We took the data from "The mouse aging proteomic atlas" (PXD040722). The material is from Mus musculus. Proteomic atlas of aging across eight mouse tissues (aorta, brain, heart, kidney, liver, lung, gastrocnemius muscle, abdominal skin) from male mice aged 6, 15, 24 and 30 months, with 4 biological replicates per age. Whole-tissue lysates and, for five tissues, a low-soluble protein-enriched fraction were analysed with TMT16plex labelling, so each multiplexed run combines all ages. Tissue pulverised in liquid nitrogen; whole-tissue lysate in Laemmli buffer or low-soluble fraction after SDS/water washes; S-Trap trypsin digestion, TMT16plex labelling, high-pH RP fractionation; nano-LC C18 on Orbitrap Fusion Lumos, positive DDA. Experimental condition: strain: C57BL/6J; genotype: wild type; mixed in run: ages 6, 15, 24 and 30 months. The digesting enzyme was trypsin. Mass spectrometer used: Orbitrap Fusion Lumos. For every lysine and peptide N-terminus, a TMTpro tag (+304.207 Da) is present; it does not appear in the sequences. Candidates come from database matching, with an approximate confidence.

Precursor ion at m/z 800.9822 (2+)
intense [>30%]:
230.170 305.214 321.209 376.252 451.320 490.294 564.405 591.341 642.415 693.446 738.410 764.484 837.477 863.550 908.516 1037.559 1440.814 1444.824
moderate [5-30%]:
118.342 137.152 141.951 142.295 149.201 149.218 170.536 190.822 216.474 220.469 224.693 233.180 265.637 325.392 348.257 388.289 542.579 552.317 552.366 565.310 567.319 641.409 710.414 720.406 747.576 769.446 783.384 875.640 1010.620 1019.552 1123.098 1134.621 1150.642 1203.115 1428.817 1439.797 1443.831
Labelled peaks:
y1: 451.320
y2: 564.405
y3: 693.446
y4: 764.484
y5: 863.550
y6: 1010.620
b1: 376.252
b2: 490.294
b3: 591.341
b4: 738.410
b5: 837.477
b6: 908.516
b7: 1037.559
b8: 1150.642
b4-H2O: 720.406
b7-H2O: 1019.552
a1: 348.257
a4: 710.414
cleaved tag: 305.214
Peptide: ANTFVAELK (very high, 99%)
Modifications: only the fixed ones
Calculated monoisotopic mass: 1599.9481 Da
Intensity explained: 53%
Bond coverage: 8 of 8
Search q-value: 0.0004
Protein: Malate dehydrogenase, mitochondrial (Mdh2, P08249)